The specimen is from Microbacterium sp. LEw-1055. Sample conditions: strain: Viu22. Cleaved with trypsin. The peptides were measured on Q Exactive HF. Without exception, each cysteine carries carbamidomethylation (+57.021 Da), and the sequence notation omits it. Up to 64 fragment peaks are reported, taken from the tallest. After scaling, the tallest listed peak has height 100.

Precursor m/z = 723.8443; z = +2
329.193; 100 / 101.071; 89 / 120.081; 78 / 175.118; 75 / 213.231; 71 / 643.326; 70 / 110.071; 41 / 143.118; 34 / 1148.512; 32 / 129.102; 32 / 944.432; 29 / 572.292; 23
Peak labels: y(1)+ 175.12, y(3)+ 329.19, y(5)+ 572.29, y(6)+ 643.33, y(11)+ 1148.51, a(2)+ 143.12, imm Q 101.07, imm F 120.08
Leading candidate: VAQGFDADAGWPGR
How sure: probable, 90%
Not ruled out: none in contention
Precursor error: +3.6 ppm
Share of listed intensity explained: 74%
Precursor neutral mass: 1445.674 Da
Order not fixed by the main ion series: V1-Q3, G4-D8, G10-W11, P12-G13